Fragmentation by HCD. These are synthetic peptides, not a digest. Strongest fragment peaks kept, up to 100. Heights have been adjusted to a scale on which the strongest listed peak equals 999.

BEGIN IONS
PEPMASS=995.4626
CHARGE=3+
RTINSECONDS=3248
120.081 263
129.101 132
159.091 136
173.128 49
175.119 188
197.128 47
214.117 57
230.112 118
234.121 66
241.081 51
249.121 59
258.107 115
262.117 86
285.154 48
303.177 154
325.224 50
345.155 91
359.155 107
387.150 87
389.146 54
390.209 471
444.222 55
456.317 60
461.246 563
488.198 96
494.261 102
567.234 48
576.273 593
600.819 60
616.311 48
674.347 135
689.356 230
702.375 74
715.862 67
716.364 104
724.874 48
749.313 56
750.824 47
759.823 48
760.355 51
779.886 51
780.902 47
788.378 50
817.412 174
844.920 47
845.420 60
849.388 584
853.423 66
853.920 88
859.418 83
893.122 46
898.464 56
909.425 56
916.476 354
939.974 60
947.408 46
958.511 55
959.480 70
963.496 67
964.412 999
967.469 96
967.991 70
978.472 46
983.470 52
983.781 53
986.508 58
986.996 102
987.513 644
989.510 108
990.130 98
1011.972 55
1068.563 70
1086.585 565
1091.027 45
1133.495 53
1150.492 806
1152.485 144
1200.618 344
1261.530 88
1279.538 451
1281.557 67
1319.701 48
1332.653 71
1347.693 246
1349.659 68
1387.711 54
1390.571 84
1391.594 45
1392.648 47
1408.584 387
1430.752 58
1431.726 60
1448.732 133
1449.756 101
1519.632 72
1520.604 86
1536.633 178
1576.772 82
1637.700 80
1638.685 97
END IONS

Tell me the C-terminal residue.
It is arginine (R).

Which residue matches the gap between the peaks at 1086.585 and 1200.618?
The separation is 114.033, consistent with asparagine (N) at residue mass 114.043.

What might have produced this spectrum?
KPVTFEDVAVNFTQEEWDC[Carbamidomethyl]LDASQR (very strong)

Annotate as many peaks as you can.
y1+ (175.119) | y2+ (303.177) | y3+ (390.209) | y4+ (461.246) | y5+ (576.273) | y6+ (689.356) | y7+ (849.388) | y8+ (964.412) | y9+ (1150.492) | y10+ (1279.538) | y11+ (1408.584) | y12+ (1536.633) | y13+ (1637.700) | b3+ (325.224) | b6+ (702.375) | b7+ (817.412) | b8+ (916.476) | b9+ (987.513) | b9++ (494.261) | b10+ (1086.585) | b11+ (1200.618) | b11++ (600.819) | b12+ (1347.693) | b12++ (674.347) | b13+ (1448.732) | b13++ (724.874) | b15++ (853.423) | y4-NH3+ (444.222) | y9-NH3++ (567.234) | y10-H2O+ (1261.530) | y11-H2O+ (1390.571) | y12-H2O++ (759.823) | y19-NH3++ (1133.495) | b8-H2O+ (898.464) | b10-H2O+ (1068.563) | b13-NH3+ (1431.726) | b13-H2O++ (715.862) | b13-NH3++ (716.364) | b15-NH3++ (844.920) | b16-NH3++ (909.425) | a12+ (1319.701) | PV internal (197.128) | VN internal (214.117) | TQ internal (230.112) | NF-CO internal (234.121) | TF internal (249.121) | QE internal (258.107) | NF internal (262.117) | AVN internal (285.154) | TQE internal (359.155) | QEE internal (387.150) | DC[Carbamidomethyl]L internal (389.146) | TQEE internal (488.198) | imm. F (120.081) | imm. W (159.091) | b15-NH3++ iso1 (845.420) | b15++ iso1 (853.920)

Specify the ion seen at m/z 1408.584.
The signal at m/z 1408.584 corresponds to y11+, namely the last 11 residues (EEWDCLDASQR), charge 1+.